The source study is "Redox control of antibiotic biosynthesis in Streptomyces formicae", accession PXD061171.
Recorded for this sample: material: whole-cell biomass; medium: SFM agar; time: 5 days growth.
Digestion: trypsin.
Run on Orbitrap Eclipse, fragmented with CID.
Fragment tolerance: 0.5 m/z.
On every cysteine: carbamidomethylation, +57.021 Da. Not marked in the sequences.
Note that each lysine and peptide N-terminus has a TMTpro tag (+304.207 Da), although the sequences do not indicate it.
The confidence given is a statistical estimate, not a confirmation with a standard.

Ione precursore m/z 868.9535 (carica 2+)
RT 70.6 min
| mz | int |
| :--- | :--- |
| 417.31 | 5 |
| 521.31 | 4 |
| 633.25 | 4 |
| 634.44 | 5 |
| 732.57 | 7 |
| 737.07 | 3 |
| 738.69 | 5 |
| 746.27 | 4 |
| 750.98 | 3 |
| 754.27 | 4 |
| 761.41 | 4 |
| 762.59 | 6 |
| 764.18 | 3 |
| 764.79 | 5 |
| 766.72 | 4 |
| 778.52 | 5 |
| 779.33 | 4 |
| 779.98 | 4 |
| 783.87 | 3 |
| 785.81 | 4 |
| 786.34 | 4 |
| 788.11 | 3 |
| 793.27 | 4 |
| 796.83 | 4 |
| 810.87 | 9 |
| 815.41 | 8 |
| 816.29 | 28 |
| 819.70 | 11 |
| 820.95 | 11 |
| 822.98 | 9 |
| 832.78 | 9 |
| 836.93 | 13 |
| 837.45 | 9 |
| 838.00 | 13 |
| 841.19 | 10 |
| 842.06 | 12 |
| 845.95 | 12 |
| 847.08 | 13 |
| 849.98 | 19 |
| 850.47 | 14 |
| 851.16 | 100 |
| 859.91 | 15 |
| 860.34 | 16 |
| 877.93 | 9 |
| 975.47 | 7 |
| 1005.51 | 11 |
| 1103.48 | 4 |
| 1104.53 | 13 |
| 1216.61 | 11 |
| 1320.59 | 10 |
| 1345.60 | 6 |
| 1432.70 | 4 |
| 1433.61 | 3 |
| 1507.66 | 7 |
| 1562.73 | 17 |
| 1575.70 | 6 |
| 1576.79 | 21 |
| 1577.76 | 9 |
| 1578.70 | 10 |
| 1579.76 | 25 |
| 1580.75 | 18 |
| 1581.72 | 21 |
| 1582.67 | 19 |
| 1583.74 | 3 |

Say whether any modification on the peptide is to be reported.
No reportable modification.

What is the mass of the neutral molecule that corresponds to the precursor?
Result 1735.892 Da; calc: (m/z − 1.00728) × 2.

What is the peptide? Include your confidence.
SELQNEVSELER (0.99)

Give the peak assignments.
- y3, 417.31
- b2, 521.31
- y5, 633.25
- b3, 634.44
- prec-18^2, 859.91
- y8, 975.47
- b6, 1005.51
- y9, 1103.48
- b7, 1104.53
- y10, 1216.61
- b9, 1320.59
- y11, 1345.60
- b11, 1562.73

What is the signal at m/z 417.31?
Ion: y3. m/z: 417.31. Corresponds to the last 3 residues (LER), charge 1+.

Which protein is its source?
Putative membrane protein (KY5_3343, A0A291Q9H7), residues 2 to 13.